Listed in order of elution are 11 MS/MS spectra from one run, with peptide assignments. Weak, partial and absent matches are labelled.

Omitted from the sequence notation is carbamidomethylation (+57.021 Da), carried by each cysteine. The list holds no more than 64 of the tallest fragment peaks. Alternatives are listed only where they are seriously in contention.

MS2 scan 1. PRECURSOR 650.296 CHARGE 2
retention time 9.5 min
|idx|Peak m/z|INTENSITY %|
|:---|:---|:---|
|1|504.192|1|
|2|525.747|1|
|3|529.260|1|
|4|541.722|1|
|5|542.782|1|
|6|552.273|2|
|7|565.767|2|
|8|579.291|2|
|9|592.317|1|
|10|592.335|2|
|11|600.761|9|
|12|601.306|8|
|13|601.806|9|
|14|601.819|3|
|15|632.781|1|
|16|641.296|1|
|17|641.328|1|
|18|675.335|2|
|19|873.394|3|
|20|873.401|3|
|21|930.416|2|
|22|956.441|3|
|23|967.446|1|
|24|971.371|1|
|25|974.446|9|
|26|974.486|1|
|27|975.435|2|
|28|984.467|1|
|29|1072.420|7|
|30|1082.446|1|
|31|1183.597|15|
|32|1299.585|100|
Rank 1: VKTS(+79.97)EEQAEAK
Match confidence: strong, 95%
Modified residues: phosphorylation on S4
Chemical formula: C50H87N14O24P
Intensity explained: 78%
Bonds covered: 5 of 10
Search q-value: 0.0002
Source protein: Geranylgeranyl transferase type-2 subunit alpha (RABGGTA, Q92696)
Protein's organism: Homo sapiens
Peak identities:
529.260 → y5-17
541.722 → b9(2+)
600.761 → y10(2+)
601.306 → precursor-98(2+)
601.806 → precursor-98(2+) M+1
641.296 → precursor-18(2+)
675.335 → y6
873.394 → y8-98
971.371 → y8
974.446 → y9-98
984.467 → b9-98
1072.420 → y9
1082.446 → b9
1299.585 → precursor

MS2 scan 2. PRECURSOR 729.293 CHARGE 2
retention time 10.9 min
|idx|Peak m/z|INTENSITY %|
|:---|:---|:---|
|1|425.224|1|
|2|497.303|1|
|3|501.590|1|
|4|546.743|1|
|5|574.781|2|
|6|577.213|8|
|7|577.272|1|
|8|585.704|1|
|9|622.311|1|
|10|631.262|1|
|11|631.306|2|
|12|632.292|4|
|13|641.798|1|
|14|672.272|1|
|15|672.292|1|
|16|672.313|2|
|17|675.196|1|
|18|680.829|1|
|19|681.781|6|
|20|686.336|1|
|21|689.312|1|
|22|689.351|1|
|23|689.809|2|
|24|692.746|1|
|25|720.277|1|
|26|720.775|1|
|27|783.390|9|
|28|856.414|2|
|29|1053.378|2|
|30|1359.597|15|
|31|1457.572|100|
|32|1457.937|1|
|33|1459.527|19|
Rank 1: RSS(+79.97)PS(+79.97)PPPSEEK
Match confidence: weak, 55%
Runners-up: RS(+79.97)SPS(+79.97)PPPSEEK (very weak, 20%); RS(+79.97)S(+79.97)PSPPPSEEK (very weak, 10%)
Too few site-determining ions to place the modification firmly.
Source protein: Sorting nexin-11 (SNX11, Q9Y5W9)
Protein's organism: Homo sapiens
Peak identities for the leading candidate:
577.213 → b5-98
675.196 → b5
686.336 → y6
720.277 → precursor-18(2+)
720.775 → precursor-17(2+)
783.390 → y7
1053.378 → b9
1457.572 → precursor

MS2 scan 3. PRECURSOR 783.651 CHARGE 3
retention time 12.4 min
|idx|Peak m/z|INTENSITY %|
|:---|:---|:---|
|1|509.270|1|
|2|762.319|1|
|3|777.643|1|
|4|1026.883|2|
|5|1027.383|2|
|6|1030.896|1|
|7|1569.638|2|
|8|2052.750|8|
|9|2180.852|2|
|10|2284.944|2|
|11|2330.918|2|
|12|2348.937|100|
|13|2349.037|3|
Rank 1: APKPDGPGGGPGGSHM(+15.99)GGNY(+79.97)GDDR
Match confidence: weak, 50%
Runners-up: APKPDGPGGGPGGS(+79.97)HM(+15.99)GGNYGDDR (very weak, 10%)
Too few site-determining ions to place the modification firmly.
Peak identities for the leading candidate:
509.270 → b5
762.319 → precursor-64(3+)
777.643 → precursor-18(3+)
1026.883 → y21(2+)
1027.383 → y21(2+) M+1
2052.750 → y21
2180.852 → y22
2348.937 → precursor

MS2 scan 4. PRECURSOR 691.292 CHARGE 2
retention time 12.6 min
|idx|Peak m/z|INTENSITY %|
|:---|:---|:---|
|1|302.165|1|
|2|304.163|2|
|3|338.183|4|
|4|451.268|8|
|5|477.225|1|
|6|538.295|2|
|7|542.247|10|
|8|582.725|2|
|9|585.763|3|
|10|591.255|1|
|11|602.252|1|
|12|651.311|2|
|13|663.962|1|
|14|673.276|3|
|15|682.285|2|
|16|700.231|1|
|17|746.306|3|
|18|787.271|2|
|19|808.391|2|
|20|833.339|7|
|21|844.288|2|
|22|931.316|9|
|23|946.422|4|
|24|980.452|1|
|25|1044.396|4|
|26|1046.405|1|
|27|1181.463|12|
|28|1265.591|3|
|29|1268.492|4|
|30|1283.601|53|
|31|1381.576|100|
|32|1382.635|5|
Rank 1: ISHLSGSGS(+79.97)GDER
Match confidence: strong, 95%
Modified residues: phosphorylation on S9
Chemical formula: C51H85N18O25P
Intensity explained: 72%
Bonds covered: 8 of 12
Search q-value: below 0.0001
Source protein: RNA-binding protein 15 (RBM15, Q96T37)
Protein's organism: Homo sapiens
Peak identities:
304.163 → y2
338.183 → b3
451.268 → b4
538.295 → b5
542.247 → y11-98(2+)
582.725 → y11-17(2+)
585.763 → y12-98(2+)
602.252 → y6-98
682.285 → precursor-18(2+)
700.231 → y6
746.306 → y8-98
787.271 → y7
808.391 → b9-98
833.339 → y9-98
844.288 → y8
931.316 → y9
946.422 → y10-98
980.452 → b11-98
1044.396 → y10
1181.463 → y11
1268.492 → y12
1381.576 → precursor

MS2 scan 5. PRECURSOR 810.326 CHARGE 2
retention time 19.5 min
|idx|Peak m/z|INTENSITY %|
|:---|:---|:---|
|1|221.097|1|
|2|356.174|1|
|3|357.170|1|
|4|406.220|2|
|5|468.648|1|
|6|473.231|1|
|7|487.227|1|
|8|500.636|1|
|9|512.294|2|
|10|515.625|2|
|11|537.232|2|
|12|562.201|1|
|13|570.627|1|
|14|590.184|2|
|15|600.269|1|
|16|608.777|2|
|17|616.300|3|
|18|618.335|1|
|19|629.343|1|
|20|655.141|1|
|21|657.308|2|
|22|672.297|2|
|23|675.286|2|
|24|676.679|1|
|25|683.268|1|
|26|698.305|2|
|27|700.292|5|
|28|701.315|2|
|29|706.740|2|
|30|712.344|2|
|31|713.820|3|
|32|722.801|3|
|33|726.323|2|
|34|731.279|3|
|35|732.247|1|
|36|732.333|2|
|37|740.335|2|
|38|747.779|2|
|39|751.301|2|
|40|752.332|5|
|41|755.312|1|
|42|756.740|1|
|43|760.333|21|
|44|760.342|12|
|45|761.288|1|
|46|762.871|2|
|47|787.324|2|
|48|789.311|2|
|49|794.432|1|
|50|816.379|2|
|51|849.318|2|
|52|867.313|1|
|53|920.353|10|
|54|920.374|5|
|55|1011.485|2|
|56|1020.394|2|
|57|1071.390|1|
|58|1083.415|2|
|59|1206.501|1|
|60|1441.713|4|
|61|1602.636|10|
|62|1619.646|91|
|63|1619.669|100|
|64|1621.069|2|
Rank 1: GTSQYYPSYS(+79.97)GSSR
Match confidence: very weak, 15%
Runners-up: GTSQYYPSY(+79.97)SGSSR (very weak, 10%); GTSQYYPSYSGS(+79.97)SR (very weak, 10%); GTSQYYPSYSGSS(+79.97)R (very weak, 10%)
Too few site-determining ions to place the modification firmly.
Peak identities for the leading candidate:
537.232 → b5
672.297 → a6
683.268 → b6-17
700.292 → b6
731.279 → y12(2+)
920.353 → y8
1083.415 → y9
1619.646 → precursor

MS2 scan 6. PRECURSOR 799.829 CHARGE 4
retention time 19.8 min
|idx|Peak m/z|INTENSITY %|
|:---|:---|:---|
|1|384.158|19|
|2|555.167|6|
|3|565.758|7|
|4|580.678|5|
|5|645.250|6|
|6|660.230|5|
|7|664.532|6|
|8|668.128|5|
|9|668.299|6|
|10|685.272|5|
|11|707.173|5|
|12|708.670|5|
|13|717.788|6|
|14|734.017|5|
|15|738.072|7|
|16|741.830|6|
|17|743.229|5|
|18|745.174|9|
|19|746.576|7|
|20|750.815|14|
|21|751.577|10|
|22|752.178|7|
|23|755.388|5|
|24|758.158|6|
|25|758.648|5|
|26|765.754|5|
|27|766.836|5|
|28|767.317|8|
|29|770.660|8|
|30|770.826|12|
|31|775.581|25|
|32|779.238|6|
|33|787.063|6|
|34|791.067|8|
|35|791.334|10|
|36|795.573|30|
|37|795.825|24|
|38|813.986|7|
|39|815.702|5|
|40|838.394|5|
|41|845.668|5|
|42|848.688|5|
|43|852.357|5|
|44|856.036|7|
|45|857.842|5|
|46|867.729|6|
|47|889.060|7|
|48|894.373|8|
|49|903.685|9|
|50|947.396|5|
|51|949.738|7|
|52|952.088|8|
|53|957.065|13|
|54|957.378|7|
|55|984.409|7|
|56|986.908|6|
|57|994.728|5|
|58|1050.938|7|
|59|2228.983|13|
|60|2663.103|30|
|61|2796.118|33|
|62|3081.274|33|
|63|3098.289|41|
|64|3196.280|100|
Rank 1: QSNASSDVEVEEKETS(+79.97)VS(+79.97)KEDTDHEEK
Match confidence: very weak, 5%
Runners-up: QSNAS(+79.97)SDVEVEEKETS(+79.97)VSKEDTDHEEK (very weak, 5%); QSNAS(+79.97)SDVEVEEKETSVS(+79.97)KEDTDHEEK (very weak, 5%); QSNASS(+79.97)DVEVEEKETS(+79.97)VSKEDTDHEEK (very weak, 5%)
Too few site-determining ions to place the modification firmly.
Peak identities for the leading candidate:
384.158 → b4-17
565.758 → y9(2+)
766.836 → b14(2+)
795.573 → precursor-17(4+)
795.825 → precursor-17(4+) M+1
903.685 → y22(3+)
984.409 → y8-18
2796.118 → y23
3196.280 → precursor

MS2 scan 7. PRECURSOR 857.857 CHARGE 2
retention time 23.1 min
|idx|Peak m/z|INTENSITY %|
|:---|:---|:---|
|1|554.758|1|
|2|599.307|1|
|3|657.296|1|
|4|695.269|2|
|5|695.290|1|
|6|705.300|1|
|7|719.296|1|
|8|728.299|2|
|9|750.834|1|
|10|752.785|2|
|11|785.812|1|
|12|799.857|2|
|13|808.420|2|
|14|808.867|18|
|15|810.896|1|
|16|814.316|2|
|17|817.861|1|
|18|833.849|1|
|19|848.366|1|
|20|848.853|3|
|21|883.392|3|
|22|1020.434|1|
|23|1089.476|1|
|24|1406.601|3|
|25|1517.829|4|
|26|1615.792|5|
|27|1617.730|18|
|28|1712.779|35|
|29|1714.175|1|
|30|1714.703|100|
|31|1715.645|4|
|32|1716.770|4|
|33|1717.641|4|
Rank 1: LPS(+79.97)SETHPEESMYK
Match confidence: very weak, 35%
Runners-up: LPSSET(+79.97)HPEESMYK (very weak, 30%); LPSS(+79.97)ETHPEESMYK (very weak, 25%)
Too few site-determining ions to place the modification firmly.
Source protein: TBC1 domain family member 16 (TBC1D16, Q8TBP0)
Protein's organism: Homo sapiens
Peak identities for the leading candidate:
657.296 → y5
695.269 → b6
752.785 → y12(2+)
808.867 → precursor-98(2+)
814.316 → b7-18
848.853 → precursor-18(2+)
883.392 → y7
1406.601 → y12-98
1714.703 → precursor

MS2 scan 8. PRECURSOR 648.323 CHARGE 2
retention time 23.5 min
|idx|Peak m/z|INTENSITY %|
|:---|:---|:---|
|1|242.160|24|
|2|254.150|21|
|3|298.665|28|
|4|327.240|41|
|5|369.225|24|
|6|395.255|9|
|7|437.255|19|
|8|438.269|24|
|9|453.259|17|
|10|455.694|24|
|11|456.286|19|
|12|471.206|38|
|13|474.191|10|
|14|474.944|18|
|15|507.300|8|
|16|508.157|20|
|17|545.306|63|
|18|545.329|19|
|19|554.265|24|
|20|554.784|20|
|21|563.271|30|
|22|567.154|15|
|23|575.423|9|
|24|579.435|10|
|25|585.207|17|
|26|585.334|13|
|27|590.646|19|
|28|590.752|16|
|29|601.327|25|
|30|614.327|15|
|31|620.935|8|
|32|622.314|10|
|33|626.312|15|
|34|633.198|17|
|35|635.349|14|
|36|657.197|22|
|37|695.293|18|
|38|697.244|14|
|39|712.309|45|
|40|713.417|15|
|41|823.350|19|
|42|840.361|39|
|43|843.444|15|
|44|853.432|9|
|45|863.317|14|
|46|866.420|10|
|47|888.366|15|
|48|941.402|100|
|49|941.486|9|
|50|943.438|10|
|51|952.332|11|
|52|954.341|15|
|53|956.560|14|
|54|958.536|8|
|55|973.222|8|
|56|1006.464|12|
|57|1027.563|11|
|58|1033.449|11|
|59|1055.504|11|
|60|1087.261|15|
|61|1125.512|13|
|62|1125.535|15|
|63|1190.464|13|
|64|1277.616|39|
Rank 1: AVAITQS(+79.97)PSSVR
Match confidence: strong, 90%
Modified residues: phosphorylation on S7
Chemical formula: C51H91N16O21P
Intensity explained: 36%
Bonds covered: 5 of 11
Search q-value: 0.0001
Source protein: Zinc finger protein 40 (HIVEP1, P15822)
Protein's organism: Homo sapiens
Peak identities:
438.269 → b5-18
456.286 → b5
471.206 → y8(2+)
545.306 → y5
554.265 → y10-18(2+)
563.271 → y10(2+)
614.327 → y6-98
712.309 → y6
823.350 → y7-17
840.361 → y7
843.444 → y8-98
941.402 → y8
1027.563 → y10-98
1125.535 → y10

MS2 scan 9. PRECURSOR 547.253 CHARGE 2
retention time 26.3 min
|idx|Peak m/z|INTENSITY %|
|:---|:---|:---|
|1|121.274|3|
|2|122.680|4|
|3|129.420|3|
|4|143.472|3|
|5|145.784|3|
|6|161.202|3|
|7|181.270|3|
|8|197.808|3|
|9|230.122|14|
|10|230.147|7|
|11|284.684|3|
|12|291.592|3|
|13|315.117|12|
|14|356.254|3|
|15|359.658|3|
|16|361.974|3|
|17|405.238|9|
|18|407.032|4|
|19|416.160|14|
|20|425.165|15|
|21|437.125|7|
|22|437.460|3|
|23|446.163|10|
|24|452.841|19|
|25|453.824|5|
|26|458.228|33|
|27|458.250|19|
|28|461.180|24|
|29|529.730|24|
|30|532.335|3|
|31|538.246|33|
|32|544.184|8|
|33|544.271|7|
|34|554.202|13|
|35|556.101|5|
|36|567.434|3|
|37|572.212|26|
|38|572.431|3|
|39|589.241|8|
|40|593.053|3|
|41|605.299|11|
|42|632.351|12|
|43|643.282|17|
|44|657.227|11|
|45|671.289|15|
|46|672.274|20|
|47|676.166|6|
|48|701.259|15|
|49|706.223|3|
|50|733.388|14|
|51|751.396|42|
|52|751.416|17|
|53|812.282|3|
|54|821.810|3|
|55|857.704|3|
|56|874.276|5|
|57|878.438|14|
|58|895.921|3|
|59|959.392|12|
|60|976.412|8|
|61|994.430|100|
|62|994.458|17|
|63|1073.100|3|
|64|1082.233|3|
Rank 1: VY(+79.97)TQVEFK
Match confidence: strong, 95%
Modified residues: phosphorylation on Y2
Chemical formula: C48H73N10O17P
Intensity explained: 45%
Bonds covered: 4 of 7
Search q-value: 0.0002
Source protein: Large ribosomal subunit protein mL40 (MRPL40, Q9NQ50)
Protein's organism: Homo sapiens
Peak identities:
416.160 → a3
458.228 → int. TQVE
538.246 → precursor-18(2+)
554.202 → b4-18
572.212 → b4
632.351 → y5-18
643.282 → a5
671.289 → b5
733.388 → y6-18
751.396 → y6
976.412 → y7-18
994.430 → y7

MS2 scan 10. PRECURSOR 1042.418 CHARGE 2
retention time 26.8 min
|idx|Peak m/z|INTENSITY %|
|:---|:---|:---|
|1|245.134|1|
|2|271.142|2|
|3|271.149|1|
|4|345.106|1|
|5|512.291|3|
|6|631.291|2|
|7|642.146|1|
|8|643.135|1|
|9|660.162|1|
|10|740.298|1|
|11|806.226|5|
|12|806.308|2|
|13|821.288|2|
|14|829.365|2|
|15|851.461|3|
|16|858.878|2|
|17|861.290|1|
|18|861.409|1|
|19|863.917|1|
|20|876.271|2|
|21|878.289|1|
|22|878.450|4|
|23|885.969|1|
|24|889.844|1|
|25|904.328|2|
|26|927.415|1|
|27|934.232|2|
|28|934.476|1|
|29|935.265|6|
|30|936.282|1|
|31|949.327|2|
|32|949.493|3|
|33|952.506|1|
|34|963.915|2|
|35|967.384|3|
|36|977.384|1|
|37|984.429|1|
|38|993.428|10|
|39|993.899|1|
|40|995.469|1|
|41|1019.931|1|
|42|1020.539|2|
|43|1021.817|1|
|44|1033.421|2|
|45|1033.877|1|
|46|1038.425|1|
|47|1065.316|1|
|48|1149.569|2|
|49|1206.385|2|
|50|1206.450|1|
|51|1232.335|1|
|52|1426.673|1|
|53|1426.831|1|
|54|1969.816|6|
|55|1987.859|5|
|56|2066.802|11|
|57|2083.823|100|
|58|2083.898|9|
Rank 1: NGVIQHTGAAAEEFNDDT(+79.97)D
Match confidence: strong, 90%
Modified residues: phosphorylation on T18
Chemical formula: C82H123N24O38P
Intensity explained: 67%
Bonds covered: 8 of 18
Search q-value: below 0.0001
Source protein: E3 ubiquitin-protein ligase RNF139 (RNF139, Q8WU17)
Protein's organism: Homo sapiens
Peak identities:
271.142 → b3
345.106 → int. NDD
512.291 → b5
631.291 → b13-17(2+)
806.226 → y6
861.409 → b9-17
878.450 → b9
935.265 → y7
949.493 → b10
967.384 → b18-17(2+)
993.428 → precursor-98(2+)
1020.539 → b11
1033.421 → precursor-18(2+)
1149.569 → b12
1206.385 → y10
1969.816 → y18
2083.823 → precursor

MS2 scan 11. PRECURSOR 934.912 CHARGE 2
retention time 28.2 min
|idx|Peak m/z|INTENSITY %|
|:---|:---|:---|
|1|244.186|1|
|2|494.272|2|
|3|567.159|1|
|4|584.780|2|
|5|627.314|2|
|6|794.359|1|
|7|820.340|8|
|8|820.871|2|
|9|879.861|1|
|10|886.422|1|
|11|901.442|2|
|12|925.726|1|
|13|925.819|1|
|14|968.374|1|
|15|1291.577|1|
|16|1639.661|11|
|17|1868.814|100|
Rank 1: TKPPEGY(+79.97)DTVTLY(+79.97)PK
Match confidence: weak, 55%
Peak identities:
820.340 → y13(2+)
901.442 → y7
968.374 → b8
1639.661 → y13
1868.814 → precursor

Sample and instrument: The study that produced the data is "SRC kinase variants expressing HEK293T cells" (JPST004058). The origin of the sample is Homo sapiens. Sample conditions: strain: HEK293T; material: cell lysate; extract: TiO2 phosphopeptide enrichment. The protein sample was treated with trypsin for digestion.